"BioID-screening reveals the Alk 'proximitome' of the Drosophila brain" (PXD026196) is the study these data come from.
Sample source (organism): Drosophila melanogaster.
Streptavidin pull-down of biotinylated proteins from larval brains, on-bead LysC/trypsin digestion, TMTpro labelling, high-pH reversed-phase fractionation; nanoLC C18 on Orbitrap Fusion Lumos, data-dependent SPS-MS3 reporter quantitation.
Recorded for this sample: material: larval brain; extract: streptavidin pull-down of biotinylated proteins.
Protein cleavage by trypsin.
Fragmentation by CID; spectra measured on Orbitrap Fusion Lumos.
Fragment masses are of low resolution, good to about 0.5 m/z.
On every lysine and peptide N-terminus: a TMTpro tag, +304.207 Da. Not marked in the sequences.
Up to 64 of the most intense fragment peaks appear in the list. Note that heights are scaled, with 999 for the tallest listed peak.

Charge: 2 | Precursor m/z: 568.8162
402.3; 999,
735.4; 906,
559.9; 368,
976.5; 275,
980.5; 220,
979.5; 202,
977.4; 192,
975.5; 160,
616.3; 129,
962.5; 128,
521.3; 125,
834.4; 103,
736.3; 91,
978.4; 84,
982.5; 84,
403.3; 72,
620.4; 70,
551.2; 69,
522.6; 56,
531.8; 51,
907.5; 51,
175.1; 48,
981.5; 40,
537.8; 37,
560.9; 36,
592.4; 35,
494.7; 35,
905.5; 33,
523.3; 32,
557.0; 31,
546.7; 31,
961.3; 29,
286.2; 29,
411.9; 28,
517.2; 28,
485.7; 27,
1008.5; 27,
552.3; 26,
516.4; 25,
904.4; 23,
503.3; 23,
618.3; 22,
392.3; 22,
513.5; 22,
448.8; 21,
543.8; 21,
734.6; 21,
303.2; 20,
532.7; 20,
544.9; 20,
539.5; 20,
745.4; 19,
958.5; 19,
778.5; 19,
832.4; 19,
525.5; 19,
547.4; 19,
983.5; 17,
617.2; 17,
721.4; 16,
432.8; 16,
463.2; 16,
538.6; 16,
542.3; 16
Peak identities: [(175.1, "y1 +R"), (303.2, "y2 +Q"), (402.3, "y3 +V"), (517.2, "y4 +D"), (616.3, "y5 +V"), (392.3, "b1 +S"), (521.3, "b2 +E"), (620.4, "b3 +V"), (735.4, "b4 +D"), (834.4, "b5 +V"), (962.5, "b6 +Q"), (286.2, "y2-NH3"), (503.3, "b2-H2O"), (592.4, "a3"), (559.9, "precursor-H2O²⁺"), (403.3, "y3 iso1"), (617.2, "y5 iso1"), (736.3, "b4 iso1")]
Possible peptides:
1) SEVDVQR (near certain)
Mods: only the fixed ones
Chemical formula: C41[13C]7H82N12[15N]2O17
Precursor mass error: +1.8 ppm
Intensity explained: 58%
Bond coverage: 6 of 6
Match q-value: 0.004
Stretches of unproven order: none